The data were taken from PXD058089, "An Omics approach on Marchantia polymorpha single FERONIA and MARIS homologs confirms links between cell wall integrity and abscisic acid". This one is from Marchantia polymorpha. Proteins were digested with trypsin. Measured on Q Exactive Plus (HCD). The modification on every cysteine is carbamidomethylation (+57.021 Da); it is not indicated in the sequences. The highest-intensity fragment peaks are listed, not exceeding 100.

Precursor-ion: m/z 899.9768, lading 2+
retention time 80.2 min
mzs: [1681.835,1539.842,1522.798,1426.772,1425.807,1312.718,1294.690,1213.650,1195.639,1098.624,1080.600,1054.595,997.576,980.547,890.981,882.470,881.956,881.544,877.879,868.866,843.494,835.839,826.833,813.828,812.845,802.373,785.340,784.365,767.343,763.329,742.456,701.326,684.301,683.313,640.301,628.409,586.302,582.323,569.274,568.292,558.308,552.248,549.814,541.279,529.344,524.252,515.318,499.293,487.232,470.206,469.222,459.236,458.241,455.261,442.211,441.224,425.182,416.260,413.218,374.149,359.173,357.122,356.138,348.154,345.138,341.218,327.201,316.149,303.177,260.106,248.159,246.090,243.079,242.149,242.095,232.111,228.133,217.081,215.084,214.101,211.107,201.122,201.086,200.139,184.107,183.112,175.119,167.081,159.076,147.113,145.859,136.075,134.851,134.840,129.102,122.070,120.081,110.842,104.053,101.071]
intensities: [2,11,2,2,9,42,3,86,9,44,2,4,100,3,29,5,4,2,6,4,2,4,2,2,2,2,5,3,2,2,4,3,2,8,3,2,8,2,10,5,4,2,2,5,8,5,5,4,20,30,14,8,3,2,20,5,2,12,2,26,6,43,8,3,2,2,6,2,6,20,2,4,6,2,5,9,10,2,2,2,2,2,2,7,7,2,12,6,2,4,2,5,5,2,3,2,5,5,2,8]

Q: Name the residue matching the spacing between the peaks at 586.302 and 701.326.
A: The gap comes to 115.024. The residue that fits is aspartate (D), residue mass 115.027.

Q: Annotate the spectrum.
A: 997.576 is y9 | 1213.650 is y11 | 1098.624 is y10 | 357.122 is b3-NH3 | 1312.718 is y12 | 470.206 is b4-NH3 | 374.149 is b3 | 487.232 is b4 | 260.106 is b2 | 469.222 is b4-H2O | 175.119 is y1 | 416.260 is y3 | 1539.842 is y14 | 228.133 is int. NL | 569.274 is b5-NH3 | 232.111 is a2 | 1425.807 is y13 | 1195.639 is y11-H2O | 683.313 is b6-H2O | 529.344 is y4 | 586.302 is b5 | 101.071 is a1 | 459.236 is a4 | 356.138 is b3-H2O | 200.139 is int. NL-CO | 303.177 is y2 | 359.173 is int. MNL | 327.201 is int. NLV | 243.079 is b2-NH3 | 785.340 is b7-NH3 | 568.292 is b5-H2O | 242.095 is b2-H2O | 499.293 is y9(2+) | 246.090 is int. MN | 742.456 is y6 | 558.308 is a5 | 458.241 is int. MNLV | 784.365 is b7-H2O | 980.547 is y9-NH3 | 701.326 is b6 | 316.149 is int. VDT | 217.081 is int. DT | 802.373 is b7 | 684.301 is b6-NH3 | 628.409 is y5 | 159.076 is int. GT | 104.053 is imm(M) | 549.814 is y10(2+) | 242.149 is int. LQ | 582.323 is int. PGTNVI

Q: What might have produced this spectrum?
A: QMNLVDTPGTNVILQR
Match confidence: 99%

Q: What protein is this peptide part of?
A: G domain-containing protein (AXG93_509s1460, A0A176WAI1), residues 578 to 593.

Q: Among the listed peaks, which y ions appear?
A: y1, y2, y3, y4, y5, y6, y9, y10, y11, y12, y13 and y14.